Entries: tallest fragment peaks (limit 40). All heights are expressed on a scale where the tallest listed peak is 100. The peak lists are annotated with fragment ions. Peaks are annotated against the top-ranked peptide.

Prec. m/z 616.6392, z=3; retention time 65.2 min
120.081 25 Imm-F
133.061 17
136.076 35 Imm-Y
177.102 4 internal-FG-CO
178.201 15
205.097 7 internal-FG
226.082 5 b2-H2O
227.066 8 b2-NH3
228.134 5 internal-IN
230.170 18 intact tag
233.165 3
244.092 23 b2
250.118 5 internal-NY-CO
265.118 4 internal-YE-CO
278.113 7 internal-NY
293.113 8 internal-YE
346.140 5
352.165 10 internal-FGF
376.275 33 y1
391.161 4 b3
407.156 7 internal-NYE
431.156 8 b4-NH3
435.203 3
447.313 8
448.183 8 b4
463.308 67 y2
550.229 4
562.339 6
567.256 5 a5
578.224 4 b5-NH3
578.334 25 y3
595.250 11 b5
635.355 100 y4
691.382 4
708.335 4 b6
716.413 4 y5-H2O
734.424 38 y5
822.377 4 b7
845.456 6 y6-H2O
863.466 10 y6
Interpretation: DQFGFINYEVGDSK[TMT6plex]
Probability correct: 99%
Modifications: a TMT 6/10/11-plex tag on K14
Formula: C81[13C]4H123N18[15N]O27
Backbone bonds with an ion: 12 of 13
Protein match: Cold shock domain-containing protein E1 (Csde1, Q91W50)
Protein's organism: Mus musculus
Order not shown by the fragments: D1-Q2

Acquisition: Sample from Mus musculus. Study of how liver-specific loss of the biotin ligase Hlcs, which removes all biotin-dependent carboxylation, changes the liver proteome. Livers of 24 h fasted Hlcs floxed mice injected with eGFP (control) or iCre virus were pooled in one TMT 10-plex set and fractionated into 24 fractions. Sample conditions: run type: fraction series; material: liver; genotype: Hlcs floxed; time: 24 h fasted; tmt mix: eGFP-injected control and iCre-injected Hlcs liver knockout; fraction: 18. The proteins had been digested by trypsin. For these measurements the instrument was Orbitrap Fusion Lumos and fragmentation was done by HCD.